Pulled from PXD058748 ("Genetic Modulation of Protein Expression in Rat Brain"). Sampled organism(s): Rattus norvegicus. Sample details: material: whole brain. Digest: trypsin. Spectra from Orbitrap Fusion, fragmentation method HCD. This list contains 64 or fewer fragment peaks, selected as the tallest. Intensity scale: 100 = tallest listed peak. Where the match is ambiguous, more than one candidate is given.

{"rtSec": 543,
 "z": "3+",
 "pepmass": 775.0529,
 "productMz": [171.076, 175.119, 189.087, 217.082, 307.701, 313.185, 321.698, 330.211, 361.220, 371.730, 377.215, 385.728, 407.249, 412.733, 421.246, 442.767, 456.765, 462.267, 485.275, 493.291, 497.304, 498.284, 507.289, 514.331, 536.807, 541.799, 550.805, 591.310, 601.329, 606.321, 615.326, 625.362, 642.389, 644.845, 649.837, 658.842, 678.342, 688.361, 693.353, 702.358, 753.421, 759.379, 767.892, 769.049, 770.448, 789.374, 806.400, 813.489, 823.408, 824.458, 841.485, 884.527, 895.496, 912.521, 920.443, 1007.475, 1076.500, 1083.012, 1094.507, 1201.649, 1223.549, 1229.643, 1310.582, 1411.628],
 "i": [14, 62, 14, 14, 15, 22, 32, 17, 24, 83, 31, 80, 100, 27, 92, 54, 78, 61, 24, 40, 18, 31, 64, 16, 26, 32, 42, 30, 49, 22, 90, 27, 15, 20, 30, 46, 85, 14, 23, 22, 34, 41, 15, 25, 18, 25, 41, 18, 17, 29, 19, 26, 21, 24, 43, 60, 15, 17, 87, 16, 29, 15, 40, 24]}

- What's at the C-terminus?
  Arginine, written R.

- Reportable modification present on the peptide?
  Yes (a TMT 6/10/11-plex tag on the N-terminus).

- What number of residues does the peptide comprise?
  Residues: 19.

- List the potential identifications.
  [+229.1629]-RQQQAATSESSNQSETSVR (prob. 99%)

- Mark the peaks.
  y1: 175.119
y3: 361.220
y4: 462.267
y5: 591.310
y6: 678.342
y7: 806.400
y8: 920.443
y9: 1007.475
y10: 1094.507
y11: 1223.549
y12: 1310.582
y13: 1411.628
b2: 514.331
b3: 642.389
b3(2+): 321.698
b4: 770.448
b4(2+): 385.728
b5: 841.485
b5(2+): 421.246
b6: 912.521
b6(2+): 456.765
b7(2+): 507.289
b8(2+): 550.805
b9: 1229.643
b9(2+): 615.326
b10(2+): 658.842
b11(2+): 702.358
b12(2+): 759.379
b13(2+): 823.408
y7-NH3: 789.374
y10-H2O: 1076.500
b2-NH3: 497.304
b3-NH3: 625.362
b3-NH3(2+): 313.185
b4-NH3: 753.421
b4-NH3(2+): 377.215
b5-NH3: 824.458
b5-NH3(2+): 412.733
b6-NH3: 895.496
b7-H2O(2+): 498.284
b8-H2O(2+): 541.799
b9-H2O(2+): 606.321
b10-H2O(2+): 649.837
b11-H2O(2+): 693.353
a5: 813.489
a6: 884.527
a9: 1201.649
precursor-H2O(3+): 769.049
internal-TS-H2O: 171.076
internal-TS: 189.087
internal-SE: 217.082

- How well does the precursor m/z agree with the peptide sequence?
  The deviation from the calculated m/z of 775.0527 is +0.3 ppm.

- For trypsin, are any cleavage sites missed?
  The missed-cleavage count is 1, with no cut after R1.

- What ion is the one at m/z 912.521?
  m/z 912.521, ion b6, the first 6 residues (RQQQAA), charge 1+.